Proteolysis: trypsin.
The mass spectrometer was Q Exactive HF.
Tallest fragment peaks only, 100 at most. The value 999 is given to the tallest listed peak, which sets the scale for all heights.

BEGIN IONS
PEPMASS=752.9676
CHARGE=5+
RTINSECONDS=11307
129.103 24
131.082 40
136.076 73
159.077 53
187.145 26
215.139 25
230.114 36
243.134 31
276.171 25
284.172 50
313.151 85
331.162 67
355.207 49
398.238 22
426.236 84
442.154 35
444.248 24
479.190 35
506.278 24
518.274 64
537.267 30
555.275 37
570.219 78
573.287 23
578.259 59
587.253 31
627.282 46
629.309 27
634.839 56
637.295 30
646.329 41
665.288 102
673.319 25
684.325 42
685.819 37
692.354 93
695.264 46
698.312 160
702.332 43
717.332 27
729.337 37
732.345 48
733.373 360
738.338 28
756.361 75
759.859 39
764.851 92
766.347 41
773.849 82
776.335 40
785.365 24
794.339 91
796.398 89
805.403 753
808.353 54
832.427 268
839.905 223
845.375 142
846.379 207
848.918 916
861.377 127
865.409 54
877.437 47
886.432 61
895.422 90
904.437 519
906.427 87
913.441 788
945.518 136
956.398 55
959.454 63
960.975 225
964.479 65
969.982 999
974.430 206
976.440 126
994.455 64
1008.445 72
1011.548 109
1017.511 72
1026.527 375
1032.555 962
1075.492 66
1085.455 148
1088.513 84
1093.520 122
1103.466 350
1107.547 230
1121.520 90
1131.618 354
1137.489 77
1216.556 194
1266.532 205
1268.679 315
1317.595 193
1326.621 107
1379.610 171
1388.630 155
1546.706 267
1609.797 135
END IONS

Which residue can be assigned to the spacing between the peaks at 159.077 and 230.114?
The residue mass of alanine (A) is 71.037, which matches the gap of 71.037.

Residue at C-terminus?
K, that is, lysine.

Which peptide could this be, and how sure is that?
SAATIEEFKPGDGDGAYLLESPEDHVSLVSQYAHK
Confidence: 0.99

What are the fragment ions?
129.10 [y1-H2O]; 131.08 [a2]; 136.08 [Imm-Y]; 159.08 [b2]; 187.15 [internal-TI-CO]; 215.14 [internal-TI]; 230.11 [b3]; 243.13 [internal-IE]; 276.17 [internal-FK]; 284.17 [y2]; 313.15 [b4-H2O]; 331.16 [b4]; 355.21 [y3]; 426.24 [b5-H2O]; 442.15 [internal-PGDGD]; 444.25 [b5]; 479.19 [internal-PEDH]; 518.27 [y4]; 537.27 [y14^3]; 555.28 [b6-H2O]; 573.29 [b6]; 578.26 [internal-PEDHV]; 629.31 [y5-NH3]; 634.84 [y11^2]; 646.33 [y5]; 665.29 [internal-PEDHVS]; 684.33 [b7-H2O]; 692.35 [y12^2]; 702.33 [b7]; 729.34 [b15-H2O^2]; 738.34 [b15^2]; 764.85 [b16-H2O^2]; 773.85 [b16^2]; 796.40 [y14-H2O^2]; 805.40 [y14^2]; 832.43 [y7]; 839.91 [y15-H2O^2]; 846.38 [b17-H2O^2]; 848.92 [y15^2]; 904.44 [y16-H2O^2]; 913.44 [y16^2]; 945.52 [y8]; 960.98 [y17-H2O^2]; 969.98 [y17^2]; 1017.51 [y18-H2O^2]; 1026.53 [y18^2]; 1032.56 [y9]; 1131.62 [y10]; 1268.68 [y11]; 1546.71 [b16]; 1609.80 [y14]

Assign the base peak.
The identity of the m/z 969.982 peak is y17^2: the last 17 residues (LESPEDHVSLVSQYAHK), charge 2+.

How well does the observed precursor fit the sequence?
From the calculated m/z, 752.9654, an error of +3.0 ppm follows.

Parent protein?
Immune mapped protein 2 N-terminal domain-containing protein (BN1205_023360, A0A0F7V463, Toxoplasma gondii), residues 66 to 100 (other genes whose proteins hold it: 1).

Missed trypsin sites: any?
No.